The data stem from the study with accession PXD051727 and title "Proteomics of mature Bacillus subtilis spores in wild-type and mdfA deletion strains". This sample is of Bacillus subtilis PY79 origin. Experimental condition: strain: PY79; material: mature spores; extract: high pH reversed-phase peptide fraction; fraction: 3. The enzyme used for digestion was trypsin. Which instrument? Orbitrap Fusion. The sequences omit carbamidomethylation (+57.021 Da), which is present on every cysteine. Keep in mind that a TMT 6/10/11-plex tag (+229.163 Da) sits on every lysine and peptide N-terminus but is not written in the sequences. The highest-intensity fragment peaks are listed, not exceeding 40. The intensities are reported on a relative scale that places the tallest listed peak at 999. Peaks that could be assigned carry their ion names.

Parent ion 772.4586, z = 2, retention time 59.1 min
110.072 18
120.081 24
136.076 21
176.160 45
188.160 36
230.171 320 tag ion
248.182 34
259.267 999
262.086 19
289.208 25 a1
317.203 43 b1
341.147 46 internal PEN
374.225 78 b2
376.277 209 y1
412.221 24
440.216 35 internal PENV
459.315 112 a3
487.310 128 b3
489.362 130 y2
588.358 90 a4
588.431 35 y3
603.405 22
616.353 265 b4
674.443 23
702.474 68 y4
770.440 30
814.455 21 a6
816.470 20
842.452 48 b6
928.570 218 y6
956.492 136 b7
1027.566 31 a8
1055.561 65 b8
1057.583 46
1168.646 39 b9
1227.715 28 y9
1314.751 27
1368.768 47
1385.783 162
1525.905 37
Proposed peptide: SGLEPENVLK (99%)
Theoretical neutral mass: 1542.9023 Da
Matched intensity: 57%
Bond coverage: 8 of 9
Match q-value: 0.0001
Organism: Bacillus subtilis
Residues the ladder does not order: P5-E6